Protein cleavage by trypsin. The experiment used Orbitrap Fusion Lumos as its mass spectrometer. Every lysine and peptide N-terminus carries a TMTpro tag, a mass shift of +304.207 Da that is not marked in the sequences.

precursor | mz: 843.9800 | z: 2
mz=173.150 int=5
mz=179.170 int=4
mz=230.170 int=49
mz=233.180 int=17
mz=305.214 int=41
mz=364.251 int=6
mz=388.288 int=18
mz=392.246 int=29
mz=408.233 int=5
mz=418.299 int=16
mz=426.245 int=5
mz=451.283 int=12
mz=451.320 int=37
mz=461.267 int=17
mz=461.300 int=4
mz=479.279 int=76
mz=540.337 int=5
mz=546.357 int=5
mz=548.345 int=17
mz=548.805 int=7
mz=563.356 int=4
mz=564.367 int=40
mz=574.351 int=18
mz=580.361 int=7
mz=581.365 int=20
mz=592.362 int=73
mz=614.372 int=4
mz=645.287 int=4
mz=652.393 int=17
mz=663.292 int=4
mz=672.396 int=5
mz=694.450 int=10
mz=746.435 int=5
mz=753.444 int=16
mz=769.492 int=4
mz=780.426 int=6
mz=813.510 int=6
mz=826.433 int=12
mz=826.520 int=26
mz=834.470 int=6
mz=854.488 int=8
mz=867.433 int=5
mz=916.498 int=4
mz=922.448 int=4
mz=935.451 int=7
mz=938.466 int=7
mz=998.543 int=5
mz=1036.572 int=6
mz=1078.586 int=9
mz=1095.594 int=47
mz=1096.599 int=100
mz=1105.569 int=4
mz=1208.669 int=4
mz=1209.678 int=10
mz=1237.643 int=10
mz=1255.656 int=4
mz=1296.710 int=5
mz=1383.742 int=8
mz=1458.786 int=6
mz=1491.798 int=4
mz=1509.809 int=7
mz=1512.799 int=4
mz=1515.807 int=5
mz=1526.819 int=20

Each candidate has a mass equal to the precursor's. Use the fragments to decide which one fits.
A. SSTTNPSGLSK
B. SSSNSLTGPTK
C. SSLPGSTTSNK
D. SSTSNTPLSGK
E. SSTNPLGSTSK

C.

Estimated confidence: firm
Fragment annotation: 305.21 is intact tag; 364.25 is a1; 392.25 is b1; 451.28 is a2; 451.32 is y1; 461.27 is b2-H2O; 479.28 is b2; 564.37 is a3; 574.35 is b3-H2O; 592.36 is b3; 652.39 is y3; 746.44 is b5; 753.44 is y4; 854.49 is y5; 916.50 is b7-H2O; 998.54 is y7; 1095.59 is y8; 1208.67 is y9